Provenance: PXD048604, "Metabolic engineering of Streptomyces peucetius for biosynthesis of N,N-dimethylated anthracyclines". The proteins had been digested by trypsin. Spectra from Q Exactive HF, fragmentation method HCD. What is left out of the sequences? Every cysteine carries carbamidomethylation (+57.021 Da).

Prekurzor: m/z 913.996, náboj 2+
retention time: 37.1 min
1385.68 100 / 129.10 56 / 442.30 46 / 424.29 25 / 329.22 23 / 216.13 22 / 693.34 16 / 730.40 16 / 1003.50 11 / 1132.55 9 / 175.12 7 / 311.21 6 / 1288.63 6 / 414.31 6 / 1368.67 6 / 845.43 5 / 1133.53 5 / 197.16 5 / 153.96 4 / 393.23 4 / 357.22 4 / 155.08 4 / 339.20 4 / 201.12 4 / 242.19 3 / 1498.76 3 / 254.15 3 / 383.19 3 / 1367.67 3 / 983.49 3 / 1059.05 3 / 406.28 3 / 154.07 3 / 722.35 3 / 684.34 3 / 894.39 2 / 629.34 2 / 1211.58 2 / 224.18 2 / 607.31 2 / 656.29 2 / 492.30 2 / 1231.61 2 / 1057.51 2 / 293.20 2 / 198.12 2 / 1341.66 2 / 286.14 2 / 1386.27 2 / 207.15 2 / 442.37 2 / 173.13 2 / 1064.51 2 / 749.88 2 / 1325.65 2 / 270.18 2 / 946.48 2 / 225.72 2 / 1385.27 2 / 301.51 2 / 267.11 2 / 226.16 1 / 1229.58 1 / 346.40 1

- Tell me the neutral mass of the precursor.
  First m/z − 1.00728, then × 2: 1825.977 Da.

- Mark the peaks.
  y1 +R: 175.12
y3 +AF: 393.23
y4 +V: 492.30
y6 +TH: 730.40
y7 +D: 845.43
y8 +T: 946.48
y9 +G: 1003.50
y10 +E: 1132.55
y11 +V: 1231.61
y12 +G: 1288.63
y13 +P: 1385.68
y13²⁺: 693.34
y14 +I: 1498.76
y14²⁺: 749.88
b2 +IS: 201.12
b3 +K: 329.22
b4 +I: 442.30
y11-H2O²⁺: 607.31
y13-H2O: 1367.67
y13-NH3: 1368.67
y13-H2O²⁺: 684.34
b3-H2O: 311.21
b4-H2O: 424.29
a2: 173.13
a4: 414.31
int PG: 155.08
int SK-H2O: 198.12
int SK: 216.13
int KI: 242.19
int PGV: 254.15
int GVE: 286.14
int PGVE: 383.19

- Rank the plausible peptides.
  {"ISKIPGVEGTDTHVAFR": "firm, 99%"}

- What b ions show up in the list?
  b2, b3 and b4.

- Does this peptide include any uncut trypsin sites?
  Missed cleavage count: 1; located after K3.

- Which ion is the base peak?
  m/z 1385.68, ion y13, the last 13 residues (PGVEGTDTHVAFR), charge 1+.

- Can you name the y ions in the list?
  y1, y3, y4, y6, y7, y8, y9, y10, y11, y12, y13 and y14.